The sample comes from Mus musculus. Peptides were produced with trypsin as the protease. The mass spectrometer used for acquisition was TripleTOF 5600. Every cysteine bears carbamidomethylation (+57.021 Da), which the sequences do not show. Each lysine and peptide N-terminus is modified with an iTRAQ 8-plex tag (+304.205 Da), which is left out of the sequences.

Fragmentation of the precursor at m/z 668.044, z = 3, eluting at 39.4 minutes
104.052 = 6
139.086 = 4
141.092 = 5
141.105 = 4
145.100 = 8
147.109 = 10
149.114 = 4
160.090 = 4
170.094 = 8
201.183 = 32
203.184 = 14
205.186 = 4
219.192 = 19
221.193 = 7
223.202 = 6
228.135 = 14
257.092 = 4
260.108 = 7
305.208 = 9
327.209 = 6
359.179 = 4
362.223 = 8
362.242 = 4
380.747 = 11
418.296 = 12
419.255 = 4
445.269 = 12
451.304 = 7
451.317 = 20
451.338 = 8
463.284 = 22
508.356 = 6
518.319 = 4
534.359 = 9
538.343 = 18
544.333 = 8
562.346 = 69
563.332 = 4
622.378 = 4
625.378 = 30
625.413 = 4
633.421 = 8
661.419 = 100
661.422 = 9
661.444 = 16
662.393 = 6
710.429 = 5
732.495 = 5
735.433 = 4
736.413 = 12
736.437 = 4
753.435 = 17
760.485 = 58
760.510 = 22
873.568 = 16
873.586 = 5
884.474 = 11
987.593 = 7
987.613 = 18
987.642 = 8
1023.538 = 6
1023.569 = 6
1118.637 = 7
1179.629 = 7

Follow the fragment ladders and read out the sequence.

For the precursor at m/z 668.044 in charge state 3+, the neutral mass is 2001.110 Da.

Beginning at water plus a proton (19.018), read the y ions from the C-terminus:
y1 451.317: +432.299 = K(+304.21)
y2 538.343: +87.026 = S
y3 625.378: +87.035 = S
y4 753.435: +128.057 = Q
y5 884.474: +131.039 = M
MH+ - last y ion: 1117.64 = a gap (residues unknown)

Series: b; read from: N-terminus; start: a proton (1.007):
b2 463.284: +462.277 = a gap, perhaps A + S, or G + T, after taking off the terminal +304.21
b3 562.346: +99.062 = V
b4 661.419: +99.073 = V
b5 760.485: +99.066 = V
b6 873.568: +113.083 = L/I
b7 987.613: +114.045 = N
b8 1118.637: +131.024 = M

Partial sequence: [462.277 Da]VVVLNMMQSSK. L = Leu or Ile.

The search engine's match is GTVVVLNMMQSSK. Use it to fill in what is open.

462.277: (itraq8)-GT, 462.275 by calculation
Calculated mass 2001.121 Da; observed 2001.110 Da.

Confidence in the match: very strong, 99%
Peaks accounted for:
- 104.052: immonium M
- 228.135: internal LN
- 305.208: cleaved tag
- 445.269: b2-18
- 451.317: y1
- 463.284: b2
- 534.359: a3
- 538.343: y2
- 544.333: b3-18
- 562.346: b3
- 625.378: y3
- 633.421: a4
- 661.419: b4
- 735.433: y4-18
- 736.413: y4-17
- 753.435: y4
- 760.485: b5
- 873.568: b6
- 884.474: y5
- 987.613: b7
- 1118.637: b8